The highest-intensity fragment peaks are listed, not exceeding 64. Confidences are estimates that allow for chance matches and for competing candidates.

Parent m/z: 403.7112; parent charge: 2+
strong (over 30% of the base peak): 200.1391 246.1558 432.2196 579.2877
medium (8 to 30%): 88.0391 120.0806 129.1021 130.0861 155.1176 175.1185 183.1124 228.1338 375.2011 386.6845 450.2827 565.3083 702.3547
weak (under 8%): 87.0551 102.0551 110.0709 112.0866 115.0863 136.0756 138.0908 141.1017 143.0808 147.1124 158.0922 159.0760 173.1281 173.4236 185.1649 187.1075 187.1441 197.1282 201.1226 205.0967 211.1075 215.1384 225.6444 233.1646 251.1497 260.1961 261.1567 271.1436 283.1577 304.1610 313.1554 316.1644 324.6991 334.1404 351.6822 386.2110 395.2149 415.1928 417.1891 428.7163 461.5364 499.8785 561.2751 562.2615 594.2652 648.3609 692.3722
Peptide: NLFGEAR 99%
PTMs: none; Bonds covered: 6 of 6; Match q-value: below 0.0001; Protein: Peptidase M20 dimerisation domain-containing protein (CLOSTASPAR_03152, C0D1L4); Location: 14-20; Organism: [Clostridium] asparagiforme; Measured neutral mass: 805.408 Da
Annotated peaks:
175.1185: y1
246.1558: y2
579.2877: y5
692.3722: y6
228.1338: b2
375.2011: b3
432.2196: b4
158.0922: y1-NH3
562.2615: y5-NH3
211.1075: b2-NH3
415.1928: b4-NH3
87.0551: a1
200.1391: a2
205.0967: internal FG
334.1404: internal FGE
102.0551: immonium E
112.0866: immonium R-NH3
120.0806: immonium F

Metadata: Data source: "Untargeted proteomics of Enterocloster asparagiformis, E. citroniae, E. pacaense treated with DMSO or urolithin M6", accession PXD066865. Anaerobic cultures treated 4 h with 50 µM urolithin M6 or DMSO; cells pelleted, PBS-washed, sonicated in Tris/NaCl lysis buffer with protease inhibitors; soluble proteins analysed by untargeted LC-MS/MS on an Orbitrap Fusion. The sample: material: cell lysate; treatment: vehicle (DMSO); time: 4 h. Digestion enzyme: trypsin. The peptides were measured on Orbitrap Fusion.